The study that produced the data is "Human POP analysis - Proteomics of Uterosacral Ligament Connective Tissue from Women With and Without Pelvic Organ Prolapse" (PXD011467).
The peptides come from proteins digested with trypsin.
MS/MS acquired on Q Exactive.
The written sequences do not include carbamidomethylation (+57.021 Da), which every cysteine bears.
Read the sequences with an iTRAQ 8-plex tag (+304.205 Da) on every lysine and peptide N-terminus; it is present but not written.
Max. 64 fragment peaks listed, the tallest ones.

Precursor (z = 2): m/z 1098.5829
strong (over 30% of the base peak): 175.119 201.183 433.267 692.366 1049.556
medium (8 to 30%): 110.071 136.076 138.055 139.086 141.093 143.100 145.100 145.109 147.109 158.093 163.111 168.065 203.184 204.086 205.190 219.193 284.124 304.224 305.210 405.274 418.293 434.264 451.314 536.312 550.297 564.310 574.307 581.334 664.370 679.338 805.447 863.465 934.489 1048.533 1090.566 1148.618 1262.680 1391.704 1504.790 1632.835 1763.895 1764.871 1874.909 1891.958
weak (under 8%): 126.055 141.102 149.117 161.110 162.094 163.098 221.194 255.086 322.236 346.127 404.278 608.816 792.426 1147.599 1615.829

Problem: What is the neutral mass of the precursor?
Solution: 2195.151 Da, found by subtracting 1.00728 from the m/z and multiplying the difference by 2.

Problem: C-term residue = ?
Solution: Arginine (R)

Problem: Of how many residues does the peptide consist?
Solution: A total of 16 residues.

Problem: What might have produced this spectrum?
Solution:
  QMQLENVSVALEFLDR (near certain, 99%)

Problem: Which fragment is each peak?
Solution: b1 at 433.267, y1 at 175.119, b3 at 692.366, y9 at 1049.556, y4 at 550.297, b2 at 564.310, y11 at 1262.680, cleaved tag at 305.210, y7 at 863.465, b4 at 805.447, y13 at 1504.790, y15 at 1763.895, y12 at 1391.704, a2 at 536.312, b5 at 934.489, a1 at 405.274, y10 at 1148.618, y14 at 1632.835, a3 at 664.370, y5 at 679.338, b6 at 1048.533, y1-NH3 at 158.093, b7 at 1147.599, y14-NH3 at 1615.829, y6 at 792.426

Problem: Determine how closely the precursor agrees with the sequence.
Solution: The calculated m/z equals 1098.5854; accordingly, the error equals -2.3 ppm.